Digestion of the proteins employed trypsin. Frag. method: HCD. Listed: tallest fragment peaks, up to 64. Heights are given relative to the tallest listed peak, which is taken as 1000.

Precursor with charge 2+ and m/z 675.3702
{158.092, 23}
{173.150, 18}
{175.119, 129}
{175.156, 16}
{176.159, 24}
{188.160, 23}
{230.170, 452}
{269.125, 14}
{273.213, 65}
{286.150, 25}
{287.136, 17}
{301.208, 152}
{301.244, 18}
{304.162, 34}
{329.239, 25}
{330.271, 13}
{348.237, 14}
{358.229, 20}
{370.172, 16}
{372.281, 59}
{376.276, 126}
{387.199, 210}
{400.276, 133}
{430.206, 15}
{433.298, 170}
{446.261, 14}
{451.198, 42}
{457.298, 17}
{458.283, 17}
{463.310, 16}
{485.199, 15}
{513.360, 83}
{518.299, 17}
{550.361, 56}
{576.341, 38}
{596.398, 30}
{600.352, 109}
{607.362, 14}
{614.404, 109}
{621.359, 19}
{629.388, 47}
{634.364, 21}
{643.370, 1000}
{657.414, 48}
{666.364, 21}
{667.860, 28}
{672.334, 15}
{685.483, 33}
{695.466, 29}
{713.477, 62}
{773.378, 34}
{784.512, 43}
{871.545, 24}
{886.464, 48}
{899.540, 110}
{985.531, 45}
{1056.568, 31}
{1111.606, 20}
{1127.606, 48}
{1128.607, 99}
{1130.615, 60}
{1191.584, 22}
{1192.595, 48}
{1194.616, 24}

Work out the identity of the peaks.
175.119 is y1+ +R; 304.162 is y2+ +E; 451.198 is y3+ +M(+15.99); 301.208 is b1+ +(+229.16)-A; 400.276 is b2+ +V; 513.360 is b3+ +L; 614.404 is b4+ +T; 713.477 is b5+ +V; 784.512 is b6+ +A; 899.540 is b7+ +D; 158.092 is y1-NH3+; 286.150 is y2-H2O+; 287.136 is y2-NH3+; 387.199 is y3-CH4SO+; 672.334 is y6-CH4SO+; 773.378 is y7-CH4SO+; 886.464 is y8-CH4SO+; 985.531 is y9-CH4SO+; 596.398 is b4-H2O+; 695.466 is b5-H2O+; 273.213 is a1+; 372.281 is a2+; 685.483 is a5+; 871.545 is a7+; 643.370 is precursor-CH4SO++; 666.364 is precursor-H2O++; 230.170 is whole tag

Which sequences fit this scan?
{"(+229.16)-AVLTVADM(+15.99)ER": 0.99}